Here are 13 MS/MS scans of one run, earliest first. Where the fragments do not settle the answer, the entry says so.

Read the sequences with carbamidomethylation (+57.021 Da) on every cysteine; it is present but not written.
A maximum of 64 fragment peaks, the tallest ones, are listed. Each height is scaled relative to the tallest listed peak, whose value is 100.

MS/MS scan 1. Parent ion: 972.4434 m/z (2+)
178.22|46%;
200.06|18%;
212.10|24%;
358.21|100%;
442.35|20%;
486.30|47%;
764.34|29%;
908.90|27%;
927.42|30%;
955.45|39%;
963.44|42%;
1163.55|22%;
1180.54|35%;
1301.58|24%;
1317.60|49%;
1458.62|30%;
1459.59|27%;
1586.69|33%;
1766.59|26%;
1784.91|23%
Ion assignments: none made
Likeliest peptide: no peptide assigned

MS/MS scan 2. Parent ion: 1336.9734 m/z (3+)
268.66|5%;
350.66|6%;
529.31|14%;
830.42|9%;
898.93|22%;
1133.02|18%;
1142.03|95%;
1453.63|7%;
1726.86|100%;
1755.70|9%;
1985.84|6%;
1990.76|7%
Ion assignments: y15 at 1726.86
Likeliest peptide: ELQSEMEVMAPDPSLPVGMIQKDQTDKPPTGNFNHK, probability 0.60 / MAAGVEAAAEVAATEIKMEEESGAPGVPSGNGAPGPKGEGER, probability 0.10
Different peptides fit this precursor.

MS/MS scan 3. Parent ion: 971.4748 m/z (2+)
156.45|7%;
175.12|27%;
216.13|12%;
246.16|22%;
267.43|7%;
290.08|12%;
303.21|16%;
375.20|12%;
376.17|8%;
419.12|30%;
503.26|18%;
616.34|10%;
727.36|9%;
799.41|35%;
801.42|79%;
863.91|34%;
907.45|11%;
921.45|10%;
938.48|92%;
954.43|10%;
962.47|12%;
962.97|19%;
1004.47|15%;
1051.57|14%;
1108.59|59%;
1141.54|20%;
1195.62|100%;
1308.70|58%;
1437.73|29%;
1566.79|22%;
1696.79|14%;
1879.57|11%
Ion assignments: y1 at 175.12; b2 at 216.13; y2 at 246.16; CE internal at 290.08; y3 at 375.20; b3 at 376.17; CEE internal at 419.12; y4 at 503.26; y5 at 616.34; y7 at 801.42; y15^2+ at 863.91; y8-NH3 at 921.45; y8 at 938.48; parent-H2O^2+ at 962.47; parent-NH3^2+ at 962.97; b9 at 1004.47; y9 at 1051.57; y10 at 1108.59; b10 at 1141.54; y11 at 1195.62; y12 at 1308.70; y13 at 1437.73; y14 at 1566.79; b15 at 1696.79
Likeliest peptide: SKCEELSGLHGQLQEAR, probability 0.99
Modified residues: only the fixed ones
Calculated mass: 1940.9374 Da
Residues whose order the peaks leave open: S1-K2, G11-Q12

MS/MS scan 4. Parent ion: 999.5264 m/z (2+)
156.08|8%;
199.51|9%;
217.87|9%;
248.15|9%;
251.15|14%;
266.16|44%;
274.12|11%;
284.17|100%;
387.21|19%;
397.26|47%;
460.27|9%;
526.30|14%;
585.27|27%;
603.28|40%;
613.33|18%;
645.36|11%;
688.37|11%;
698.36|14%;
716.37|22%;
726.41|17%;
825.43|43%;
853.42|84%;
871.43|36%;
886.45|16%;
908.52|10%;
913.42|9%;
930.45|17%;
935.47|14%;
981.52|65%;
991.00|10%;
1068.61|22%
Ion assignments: none made
Likeliest peptide: unidentified

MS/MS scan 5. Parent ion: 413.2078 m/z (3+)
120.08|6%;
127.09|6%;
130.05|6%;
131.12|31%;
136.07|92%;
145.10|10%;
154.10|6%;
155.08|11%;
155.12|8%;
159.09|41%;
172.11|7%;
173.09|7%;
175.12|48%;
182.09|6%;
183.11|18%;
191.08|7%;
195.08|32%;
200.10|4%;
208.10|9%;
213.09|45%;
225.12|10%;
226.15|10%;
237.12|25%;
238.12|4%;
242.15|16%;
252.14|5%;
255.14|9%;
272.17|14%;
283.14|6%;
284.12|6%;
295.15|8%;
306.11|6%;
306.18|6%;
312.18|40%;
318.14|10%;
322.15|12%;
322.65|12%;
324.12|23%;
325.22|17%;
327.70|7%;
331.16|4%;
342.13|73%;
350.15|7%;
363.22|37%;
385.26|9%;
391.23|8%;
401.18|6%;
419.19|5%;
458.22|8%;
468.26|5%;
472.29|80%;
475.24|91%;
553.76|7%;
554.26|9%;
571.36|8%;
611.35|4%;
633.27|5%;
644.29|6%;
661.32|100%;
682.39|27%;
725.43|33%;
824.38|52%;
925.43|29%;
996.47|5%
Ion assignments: imm(Y) at 136.07; AT-CO internal at 145.10; AT-H2O internal at 155.08; imm(W) at 159.09; QA-CO internal at 172.11; AT internal at 173.09; y1 at 175.12; QA internal at 200.10; b2-NH3 at 225.12; y3^2+ at 238.12; b2 at 242.15; y2-NH3 at 295.15; y2 at 312.18; YW-CO internal at 322.15; y4-NH3^2+ at 322.65; y4^2+ at 331.16; YW internal at 350.15; y3-NH3 at 458.22; y3 at 475.24; y8-H2O^2+ at 553.76; y8-NH3^2+ at 554.26; y4-NH3 at 644.29; y4 at 661.32; y5 at 824.38; y6 at 925.43; y7 at 996.47
Likeliest peptide: LQATYWYHR, probability 0.99
Modified residues: none
Calculated mass: 1236.6040 Da
Residues whose order the peaks leave open: L1-Q2

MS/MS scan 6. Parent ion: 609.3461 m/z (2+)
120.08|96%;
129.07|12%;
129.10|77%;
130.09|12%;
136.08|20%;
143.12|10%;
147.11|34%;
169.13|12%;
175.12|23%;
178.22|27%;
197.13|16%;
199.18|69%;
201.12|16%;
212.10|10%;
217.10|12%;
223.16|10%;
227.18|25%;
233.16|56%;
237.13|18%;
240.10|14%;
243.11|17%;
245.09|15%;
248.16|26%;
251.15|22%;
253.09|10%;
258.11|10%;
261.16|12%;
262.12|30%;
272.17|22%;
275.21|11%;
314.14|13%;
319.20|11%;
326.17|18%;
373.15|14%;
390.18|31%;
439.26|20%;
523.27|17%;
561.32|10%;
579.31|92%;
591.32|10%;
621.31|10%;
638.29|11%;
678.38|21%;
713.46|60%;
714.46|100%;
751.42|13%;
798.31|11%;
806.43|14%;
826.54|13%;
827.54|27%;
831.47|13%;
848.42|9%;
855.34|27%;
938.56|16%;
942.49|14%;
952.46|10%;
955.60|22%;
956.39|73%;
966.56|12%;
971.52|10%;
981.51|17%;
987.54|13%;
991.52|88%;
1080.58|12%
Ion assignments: y1-H2O at 129.10; y1-NH3 at 130.09; imm(Y) at 136.08; y1 at 147.11; a2 at 199.18; b2 at 227.18; y2 at 248.16; y3 at 319.20; y5 at 579.31; y6 at 678.38; y7 at 806.43; y9 at 991.52
Likeliest peptide: ILGQQVPYATK, probability 0.99
Modified residues: none
Calculated mass: 1216.6816 Da
Residues whose order the peaks leave open: G3-Q4, P7-Y8

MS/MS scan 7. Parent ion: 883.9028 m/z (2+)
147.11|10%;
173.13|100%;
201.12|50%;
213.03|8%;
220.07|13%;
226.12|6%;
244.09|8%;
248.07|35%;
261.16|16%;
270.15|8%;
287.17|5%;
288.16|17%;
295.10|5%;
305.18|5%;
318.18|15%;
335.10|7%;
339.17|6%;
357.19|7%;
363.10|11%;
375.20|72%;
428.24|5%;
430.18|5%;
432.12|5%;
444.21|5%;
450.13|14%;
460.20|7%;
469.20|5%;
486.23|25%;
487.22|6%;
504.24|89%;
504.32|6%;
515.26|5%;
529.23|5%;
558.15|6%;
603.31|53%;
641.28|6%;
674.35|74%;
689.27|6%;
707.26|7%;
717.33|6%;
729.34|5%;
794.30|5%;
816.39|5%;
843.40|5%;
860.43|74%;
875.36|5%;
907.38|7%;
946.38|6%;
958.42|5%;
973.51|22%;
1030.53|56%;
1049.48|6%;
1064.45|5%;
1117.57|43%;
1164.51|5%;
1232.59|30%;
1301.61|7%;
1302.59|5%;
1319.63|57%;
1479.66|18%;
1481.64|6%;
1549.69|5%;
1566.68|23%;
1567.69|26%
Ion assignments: b6 at 707.26; b7 at 794.30; y7-NH3 at 843.40; y7 at 860.43; b8 at 907.38; y8 at 973.51; y10 at 1117.57; y13 at 1481.64
Likeliest peptide: VWM(ox)CGGSLEIVPCSR, probability 0.90
Modified residues: oxidation on M3
Calculated mass: 1765.7950 Da
Residues whose order the peaks leave open: V1-W2, M3-G5, E9-R15

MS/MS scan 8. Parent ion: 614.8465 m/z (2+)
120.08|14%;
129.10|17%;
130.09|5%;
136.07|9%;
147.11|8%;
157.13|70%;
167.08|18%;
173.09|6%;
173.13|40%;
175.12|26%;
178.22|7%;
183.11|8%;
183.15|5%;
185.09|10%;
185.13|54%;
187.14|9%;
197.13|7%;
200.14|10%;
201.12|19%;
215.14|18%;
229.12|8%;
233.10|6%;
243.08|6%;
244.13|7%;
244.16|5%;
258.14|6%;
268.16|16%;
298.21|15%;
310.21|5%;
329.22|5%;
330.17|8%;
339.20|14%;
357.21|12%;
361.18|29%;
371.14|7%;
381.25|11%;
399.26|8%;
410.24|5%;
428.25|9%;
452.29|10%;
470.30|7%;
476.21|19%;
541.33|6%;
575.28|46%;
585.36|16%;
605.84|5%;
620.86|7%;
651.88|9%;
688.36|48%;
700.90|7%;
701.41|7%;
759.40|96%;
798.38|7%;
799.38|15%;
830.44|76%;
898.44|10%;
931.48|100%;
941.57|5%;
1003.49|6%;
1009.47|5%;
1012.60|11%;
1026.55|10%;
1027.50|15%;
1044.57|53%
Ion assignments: a2 at 157.13; TA internal at 173.09; y1 at 175.12; b2 at 185.13; LT-CO internal at 187.14; LT-H2O internal at 197.13; LT internal at 215.14; TAA internal at 244.13; b3 at 298.21; LTAA internal at 357.21; y3 at 361.18; b4-H2O at 381.25; b4 at 399.26; b5-H2O at 452.29; b5 at 470.30; y4 at 476.21; b6 at 541.33; y5 at 575.28; y6 at 688.36; y7 at 759.40; y8 at 830.44; y9 at 931.48; y10-H2O at 1026.55; y10 at 1044.57
Likeliest peptide: AILTAAIVDADR, probability 0.99
Modified residues: none
Calculated mass: 1227.6823 Da
Residues whose order the peaks leave open: A1-I2, A10-D11

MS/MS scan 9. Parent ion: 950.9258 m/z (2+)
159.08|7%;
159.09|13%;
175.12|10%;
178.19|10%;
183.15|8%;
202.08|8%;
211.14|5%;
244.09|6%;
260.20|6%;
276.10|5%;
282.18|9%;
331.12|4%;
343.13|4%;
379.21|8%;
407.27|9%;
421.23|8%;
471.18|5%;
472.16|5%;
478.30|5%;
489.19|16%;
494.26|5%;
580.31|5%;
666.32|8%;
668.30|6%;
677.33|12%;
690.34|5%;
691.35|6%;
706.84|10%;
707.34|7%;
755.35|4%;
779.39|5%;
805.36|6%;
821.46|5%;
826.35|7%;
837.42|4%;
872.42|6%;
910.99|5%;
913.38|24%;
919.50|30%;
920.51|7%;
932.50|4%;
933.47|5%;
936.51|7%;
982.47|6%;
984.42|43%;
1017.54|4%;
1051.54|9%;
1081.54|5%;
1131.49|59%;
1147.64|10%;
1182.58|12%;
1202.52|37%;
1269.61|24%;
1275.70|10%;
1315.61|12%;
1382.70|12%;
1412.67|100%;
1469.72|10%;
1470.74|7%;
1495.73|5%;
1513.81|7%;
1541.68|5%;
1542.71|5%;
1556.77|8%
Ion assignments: none made
Likeliest peptide: not identified

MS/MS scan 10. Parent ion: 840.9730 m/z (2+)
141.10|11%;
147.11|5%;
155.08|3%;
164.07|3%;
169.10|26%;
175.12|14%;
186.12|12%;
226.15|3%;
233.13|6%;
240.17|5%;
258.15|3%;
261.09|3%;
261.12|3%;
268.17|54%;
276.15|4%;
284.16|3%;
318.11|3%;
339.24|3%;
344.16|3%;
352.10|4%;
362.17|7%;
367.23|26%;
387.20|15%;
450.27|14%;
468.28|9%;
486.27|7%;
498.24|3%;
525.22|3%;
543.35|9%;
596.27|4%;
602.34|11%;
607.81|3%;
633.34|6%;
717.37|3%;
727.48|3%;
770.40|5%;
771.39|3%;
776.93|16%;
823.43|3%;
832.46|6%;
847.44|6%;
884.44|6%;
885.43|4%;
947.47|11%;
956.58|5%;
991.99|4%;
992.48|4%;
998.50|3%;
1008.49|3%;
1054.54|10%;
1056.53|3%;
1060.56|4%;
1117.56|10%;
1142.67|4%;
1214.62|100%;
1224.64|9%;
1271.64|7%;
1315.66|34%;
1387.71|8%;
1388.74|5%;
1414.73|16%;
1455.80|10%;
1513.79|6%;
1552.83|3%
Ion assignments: y1 at 147.11; b2 at 226.15; y2-H2O at 258.15; y2 at 276.15; y14^2+ at 776.93; parent-NH3^2+ at 832.46; y7 at 847.44; y13 at 1455.80
Likeliest peptide: KPPGELLVSLEELEK, probability 0.90
Modified residues: none
Calculated mass: 1679.9346 Da
Residues whose order the peaks leave open: P3-V8, S9-L13

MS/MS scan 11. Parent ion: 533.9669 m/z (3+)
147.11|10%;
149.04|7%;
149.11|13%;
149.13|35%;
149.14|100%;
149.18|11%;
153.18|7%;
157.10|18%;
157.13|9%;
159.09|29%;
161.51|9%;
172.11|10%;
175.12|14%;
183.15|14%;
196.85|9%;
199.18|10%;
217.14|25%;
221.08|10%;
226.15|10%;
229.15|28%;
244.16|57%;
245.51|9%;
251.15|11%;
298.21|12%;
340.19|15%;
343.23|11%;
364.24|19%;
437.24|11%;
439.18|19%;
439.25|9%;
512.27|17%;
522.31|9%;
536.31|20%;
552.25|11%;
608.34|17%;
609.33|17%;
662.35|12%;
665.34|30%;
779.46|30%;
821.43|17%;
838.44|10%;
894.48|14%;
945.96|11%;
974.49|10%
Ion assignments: y1 at 147.11; b2 at 157.10; imm(W) at 159.09; y2-H2O at 226.15; y2 at 244.16; PEL internal at 340.19; y3 at 343.23; LLH internal at 364.24; PPEL internal at 437.24; PPELV internal at 536.31; y10^2+ at 609.33; y7 at 779.46; b7 at 821.43; y8 at 894.48
Likeliest peptide: GVLLHWDPPELVPK, probability 0.99
Modified residues: none
Calculated mass: 1598.8821 Da
Residues whose order the peaks leave open: G1-V2, H5-W6, P8-L11

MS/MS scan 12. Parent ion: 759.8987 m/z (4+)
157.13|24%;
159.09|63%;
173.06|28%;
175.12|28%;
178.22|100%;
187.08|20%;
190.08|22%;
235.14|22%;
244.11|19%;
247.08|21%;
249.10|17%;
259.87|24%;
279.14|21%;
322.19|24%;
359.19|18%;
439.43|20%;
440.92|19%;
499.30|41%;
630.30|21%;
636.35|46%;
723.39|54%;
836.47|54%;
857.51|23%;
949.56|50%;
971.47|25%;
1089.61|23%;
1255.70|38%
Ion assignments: a2 at 157.13; imm(W) at 159.09; y1 at 175.12; b3 at 322.19; y5 at 499.30; y6 at 636.35; y7 at 723.39; y8 at 836.47; y9 at 949.56
Likeliest peptide: LAHQSWALLHEESPLNNFLLSHGPGIR, probability 0.90
Modified residues: none
Calculated mass: 3035.5730 Da
Residues whose order the peaks leave open: L1-H3, Q4-F18, G23-I26

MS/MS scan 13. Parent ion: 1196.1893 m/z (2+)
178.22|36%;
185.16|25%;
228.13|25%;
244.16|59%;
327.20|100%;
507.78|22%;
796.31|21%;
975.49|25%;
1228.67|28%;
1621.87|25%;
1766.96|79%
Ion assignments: a2 at 185.16; IN internal at 228.13; y2 at 244.16; b3 at 327.20; y11 at 1228.67; y16 at 1766.96
Likeliest peptide: VINLGKPLTNLGTATLNIQWPK, probability 0.60

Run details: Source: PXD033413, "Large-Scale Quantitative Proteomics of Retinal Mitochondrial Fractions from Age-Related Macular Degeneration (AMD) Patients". Sample from Homo sapiens. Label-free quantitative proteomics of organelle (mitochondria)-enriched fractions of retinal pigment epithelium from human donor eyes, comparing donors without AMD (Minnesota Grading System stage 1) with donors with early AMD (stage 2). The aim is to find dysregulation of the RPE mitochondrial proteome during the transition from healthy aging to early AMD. Sample conditions: material: retinal pigment epithelium, organelle-enriched fraction; clinical group: early AMD (Minnesota Grading System stage 2). Digestion enzyme: trypsin. These spectra were measured on Orbitrap Fusion Lumos.